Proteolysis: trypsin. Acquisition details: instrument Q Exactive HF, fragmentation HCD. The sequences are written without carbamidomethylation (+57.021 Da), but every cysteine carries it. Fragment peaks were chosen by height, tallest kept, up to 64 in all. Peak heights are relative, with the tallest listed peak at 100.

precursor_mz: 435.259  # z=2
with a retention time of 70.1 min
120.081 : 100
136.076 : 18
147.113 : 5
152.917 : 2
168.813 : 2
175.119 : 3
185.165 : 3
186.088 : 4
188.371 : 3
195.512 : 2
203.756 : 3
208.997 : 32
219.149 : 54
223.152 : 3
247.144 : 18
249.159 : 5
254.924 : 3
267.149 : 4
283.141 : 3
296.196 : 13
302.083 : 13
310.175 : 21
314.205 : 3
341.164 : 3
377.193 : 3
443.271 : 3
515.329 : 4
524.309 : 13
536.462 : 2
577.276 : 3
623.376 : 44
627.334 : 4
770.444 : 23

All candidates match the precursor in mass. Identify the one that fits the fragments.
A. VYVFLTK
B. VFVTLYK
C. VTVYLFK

Answer: B
Count the b and y ions that match: 2 for A, 6 for B and 2 for C.

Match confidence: 0.99
Assigned peaks:
120.08 → immonium F
219.15 → a2+
623.38 → y5+
770.44 → y6+
310.18 → y2+
247.14 → b2+
136.08 → immonium Y
296.20 → VTL-H2O internal
524.31 → y4+
147.11 → y1+
314.21 → VTL internal